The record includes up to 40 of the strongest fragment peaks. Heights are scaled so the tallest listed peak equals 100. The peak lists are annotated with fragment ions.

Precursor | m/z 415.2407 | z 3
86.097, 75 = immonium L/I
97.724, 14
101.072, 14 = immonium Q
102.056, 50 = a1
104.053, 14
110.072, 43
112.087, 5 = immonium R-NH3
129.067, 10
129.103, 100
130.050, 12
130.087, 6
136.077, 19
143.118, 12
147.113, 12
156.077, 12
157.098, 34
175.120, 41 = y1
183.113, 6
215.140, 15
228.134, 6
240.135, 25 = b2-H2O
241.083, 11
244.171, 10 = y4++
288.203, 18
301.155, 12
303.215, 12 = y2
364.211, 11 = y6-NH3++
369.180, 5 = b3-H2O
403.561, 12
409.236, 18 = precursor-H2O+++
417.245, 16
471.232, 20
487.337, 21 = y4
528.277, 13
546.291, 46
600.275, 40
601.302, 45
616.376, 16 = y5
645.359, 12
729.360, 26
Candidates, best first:
- EKELQEALKR, 90%
Mods: none
Molecular formula: C53H94N16O18
Error: +5.7 ppm
Cleavages seen: 4 of 9
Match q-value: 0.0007
Protein match: procollagen-proline 4-dioxygenase (NEMVEDRAFT_v1g120225, A7SJ24)
Taxon: Nematostella vectensis

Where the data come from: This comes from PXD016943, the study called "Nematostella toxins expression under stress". The sample analysed here came from Nematostella vectensis. Conditions of this sample: material: whole polyps (3 females pooled); strain: North Carolina population; treatment: control (20 °C, normal conditions). The digest was prepared with trypsin. Spectra from Q Exactive, fragmentation method HCD.